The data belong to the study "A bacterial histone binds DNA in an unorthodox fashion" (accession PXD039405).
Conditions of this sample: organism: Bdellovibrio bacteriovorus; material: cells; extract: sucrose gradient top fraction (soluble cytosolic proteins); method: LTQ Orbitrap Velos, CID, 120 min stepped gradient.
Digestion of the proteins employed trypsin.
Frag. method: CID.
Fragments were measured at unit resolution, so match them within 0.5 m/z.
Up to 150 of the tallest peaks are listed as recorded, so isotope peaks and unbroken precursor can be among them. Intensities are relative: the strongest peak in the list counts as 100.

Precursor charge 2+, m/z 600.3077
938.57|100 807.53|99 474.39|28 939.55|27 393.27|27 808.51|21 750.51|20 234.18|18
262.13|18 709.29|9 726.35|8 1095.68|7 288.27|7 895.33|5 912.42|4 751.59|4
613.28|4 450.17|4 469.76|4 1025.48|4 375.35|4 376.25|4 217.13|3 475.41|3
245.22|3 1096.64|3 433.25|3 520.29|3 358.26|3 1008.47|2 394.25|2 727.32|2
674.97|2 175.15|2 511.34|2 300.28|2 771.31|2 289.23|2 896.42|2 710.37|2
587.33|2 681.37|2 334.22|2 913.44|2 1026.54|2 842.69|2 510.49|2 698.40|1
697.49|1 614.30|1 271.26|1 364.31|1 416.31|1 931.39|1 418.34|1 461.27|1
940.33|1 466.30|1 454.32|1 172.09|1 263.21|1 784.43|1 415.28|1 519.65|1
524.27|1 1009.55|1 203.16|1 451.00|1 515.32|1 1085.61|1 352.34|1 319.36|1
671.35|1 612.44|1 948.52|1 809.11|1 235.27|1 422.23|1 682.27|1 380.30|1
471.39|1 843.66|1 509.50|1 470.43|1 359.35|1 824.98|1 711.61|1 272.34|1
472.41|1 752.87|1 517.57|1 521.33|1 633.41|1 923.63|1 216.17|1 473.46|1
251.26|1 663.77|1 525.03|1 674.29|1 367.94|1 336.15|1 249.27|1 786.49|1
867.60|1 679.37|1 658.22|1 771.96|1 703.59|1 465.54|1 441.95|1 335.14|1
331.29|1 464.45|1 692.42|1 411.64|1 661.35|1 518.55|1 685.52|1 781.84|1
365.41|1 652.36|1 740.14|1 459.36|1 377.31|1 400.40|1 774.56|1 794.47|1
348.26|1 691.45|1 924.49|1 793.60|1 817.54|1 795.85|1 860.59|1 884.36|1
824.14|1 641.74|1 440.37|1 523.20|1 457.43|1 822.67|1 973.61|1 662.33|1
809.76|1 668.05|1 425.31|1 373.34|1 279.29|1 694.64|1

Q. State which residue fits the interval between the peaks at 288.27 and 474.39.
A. The distance between the peaks is 186.12, which fits the residue mass of tryptophan (W), 186.08.

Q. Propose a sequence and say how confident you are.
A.
* NFMGYLWIR (prob. 99%)

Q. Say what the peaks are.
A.
288.27	y2
474.39	y3
750.51	y5
807.53	y6
938.57	y7
469.76	y7++
262.13	b2
393.27	b3
450.17	b4
613.28	b5
726.35	b6
912.42	b7
1025.48	b8
245.22	b2-NH3
433.25	b4-NH3
709.29	b6-NH3
895.33	b7-NH3
1008.47	b8-NH3
234.18	a2
394.25	b3 13C
451.00	b4 13C
475.41	y3 13C
614.30	b5 13C
710.37	b6-NH3 13C
727.32	b6 13C
751.59	y5 13C
808.51	y6 13C
896.42	b7-NH3 13C
913.44	b7 13C
939.55	y7 13C
1009.55	b8-NH3 13C
1026.54	b8 13C

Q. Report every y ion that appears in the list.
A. y2, y3, y5, y6 and y7.